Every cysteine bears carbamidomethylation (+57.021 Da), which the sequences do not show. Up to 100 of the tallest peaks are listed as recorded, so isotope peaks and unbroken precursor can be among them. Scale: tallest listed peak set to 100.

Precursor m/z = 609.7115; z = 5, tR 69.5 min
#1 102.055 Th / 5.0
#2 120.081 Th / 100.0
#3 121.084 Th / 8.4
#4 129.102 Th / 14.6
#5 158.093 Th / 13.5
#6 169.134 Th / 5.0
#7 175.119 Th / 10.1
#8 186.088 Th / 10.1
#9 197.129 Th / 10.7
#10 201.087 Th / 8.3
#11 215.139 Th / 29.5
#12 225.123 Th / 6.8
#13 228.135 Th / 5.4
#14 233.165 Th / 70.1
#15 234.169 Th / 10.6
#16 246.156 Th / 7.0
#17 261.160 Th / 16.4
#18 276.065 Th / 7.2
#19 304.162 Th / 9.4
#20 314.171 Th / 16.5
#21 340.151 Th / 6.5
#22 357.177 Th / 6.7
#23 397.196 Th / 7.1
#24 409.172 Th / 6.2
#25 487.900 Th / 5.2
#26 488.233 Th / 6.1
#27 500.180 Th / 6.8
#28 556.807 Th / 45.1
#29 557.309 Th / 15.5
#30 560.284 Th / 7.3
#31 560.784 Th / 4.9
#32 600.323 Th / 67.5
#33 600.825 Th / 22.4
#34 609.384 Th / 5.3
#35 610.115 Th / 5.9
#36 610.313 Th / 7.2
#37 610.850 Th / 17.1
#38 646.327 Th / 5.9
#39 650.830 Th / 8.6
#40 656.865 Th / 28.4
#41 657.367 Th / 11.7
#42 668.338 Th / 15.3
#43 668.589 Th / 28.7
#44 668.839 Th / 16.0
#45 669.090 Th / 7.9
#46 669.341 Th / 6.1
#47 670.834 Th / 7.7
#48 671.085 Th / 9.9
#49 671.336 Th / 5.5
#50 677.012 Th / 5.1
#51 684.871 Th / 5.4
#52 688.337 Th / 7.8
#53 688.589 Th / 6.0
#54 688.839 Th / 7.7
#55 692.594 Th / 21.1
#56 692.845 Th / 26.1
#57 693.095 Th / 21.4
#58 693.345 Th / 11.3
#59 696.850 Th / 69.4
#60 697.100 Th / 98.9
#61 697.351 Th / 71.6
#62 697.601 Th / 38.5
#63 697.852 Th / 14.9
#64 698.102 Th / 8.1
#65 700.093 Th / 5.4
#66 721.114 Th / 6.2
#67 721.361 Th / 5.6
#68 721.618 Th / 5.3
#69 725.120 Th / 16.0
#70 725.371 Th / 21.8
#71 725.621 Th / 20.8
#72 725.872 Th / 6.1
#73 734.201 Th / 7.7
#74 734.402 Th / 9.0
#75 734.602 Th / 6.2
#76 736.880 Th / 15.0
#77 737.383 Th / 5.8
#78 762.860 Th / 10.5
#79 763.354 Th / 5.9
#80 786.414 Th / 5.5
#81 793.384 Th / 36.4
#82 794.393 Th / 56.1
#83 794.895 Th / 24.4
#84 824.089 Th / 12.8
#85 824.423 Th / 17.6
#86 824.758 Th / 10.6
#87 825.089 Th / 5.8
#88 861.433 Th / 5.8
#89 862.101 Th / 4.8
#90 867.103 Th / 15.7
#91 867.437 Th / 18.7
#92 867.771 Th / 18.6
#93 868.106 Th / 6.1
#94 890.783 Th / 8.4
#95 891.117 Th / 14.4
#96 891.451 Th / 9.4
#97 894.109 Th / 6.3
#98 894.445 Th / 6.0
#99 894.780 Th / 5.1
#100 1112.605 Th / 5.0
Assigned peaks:
102.055 → imm. E
120.081 → imm. F
121.084 → imm. F M+1
158.093 → y1-17
175.119 → y1
233.165 → a2
234.169 → a2 M+1
261.160 → b2
304.162 → y2
560.284 → y8^2+
560.784 → y8^2+ M+1
677.012 → y15^3+
762.860 → y11^2+
824.089 → y19^3+
824.423 → y19^3+ M+1
824.758 → y19^3+ M+2
825.089 → y19^3+ M+3
867.103 → y20^3+
867.437 → y20^3+ M+1
867.771 → y20^3+ M+2
868.106 → y20^3+ M+3
890.783 → y21^3+
891.117 → y21^3+ M+1
891.451 → y21^3+ M+2
Match: FLNAENAQKFKTKFEECRKEIEER [90%]
Mods: only the fixed ones
Molecular formula: C133H210N38O42S
Monoisotopic mass: 3043.5186 Da
Organism: Homo sapiens
Observed mass: 3043.521 Da
Order not fixed by the main ion series: F1-L2, N6-K9, F10-K13, F14-E16, C17-E22

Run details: The sample derives from Homo sapiens. The sample: strain: K562; material: cytoplasmic fraction; extract: total protein; method: nanoLC-MS/MS Q Exactive Plus, data-dependent; fraction: unfractionated. enzyme=trypsin. Frag. method: HCD.